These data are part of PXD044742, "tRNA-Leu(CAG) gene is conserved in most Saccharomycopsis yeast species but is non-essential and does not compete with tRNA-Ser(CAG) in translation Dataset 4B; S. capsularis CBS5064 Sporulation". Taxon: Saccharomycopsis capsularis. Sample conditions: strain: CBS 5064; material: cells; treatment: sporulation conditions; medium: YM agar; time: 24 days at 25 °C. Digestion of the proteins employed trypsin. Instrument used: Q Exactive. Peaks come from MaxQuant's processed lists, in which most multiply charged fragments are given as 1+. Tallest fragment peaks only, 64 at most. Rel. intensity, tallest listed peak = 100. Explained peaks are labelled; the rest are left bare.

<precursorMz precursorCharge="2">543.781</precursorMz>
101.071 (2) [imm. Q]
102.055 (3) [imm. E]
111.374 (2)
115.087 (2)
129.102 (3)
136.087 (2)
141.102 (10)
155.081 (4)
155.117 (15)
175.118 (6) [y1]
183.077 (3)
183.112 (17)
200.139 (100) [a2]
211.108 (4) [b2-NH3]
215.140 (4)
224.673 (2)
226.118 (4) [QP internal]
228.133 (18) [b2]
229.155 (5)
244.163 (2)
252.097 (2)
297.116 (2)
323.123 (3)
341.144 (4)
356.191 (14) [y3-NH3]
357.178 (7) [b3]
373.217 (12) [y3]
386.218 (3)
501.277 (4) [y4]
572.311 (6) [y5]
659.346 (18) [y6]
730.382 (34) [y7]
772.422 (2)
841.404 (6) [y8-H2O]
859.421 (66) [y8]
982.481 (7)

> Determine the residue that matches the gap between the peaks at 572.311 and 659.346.
The gap amounts to 87.035; the matching residue is serine (S) at residue mass 87.032.

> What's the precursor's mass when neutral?
1085.547 Da, obtained as 2 × (m/z − 1.00728).

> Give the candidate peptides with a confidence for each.
NIEASAQPTR - near certain

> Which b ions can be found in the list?
b2 and b3.

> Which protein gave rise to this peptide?
Sphingolipid long chain base-responsive protein PIL1 (DASC09_023700, A0AAV5QL15, Saccharomycopsis crataegensis), residues 136 to 145.

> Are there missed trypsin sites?
Count: 0.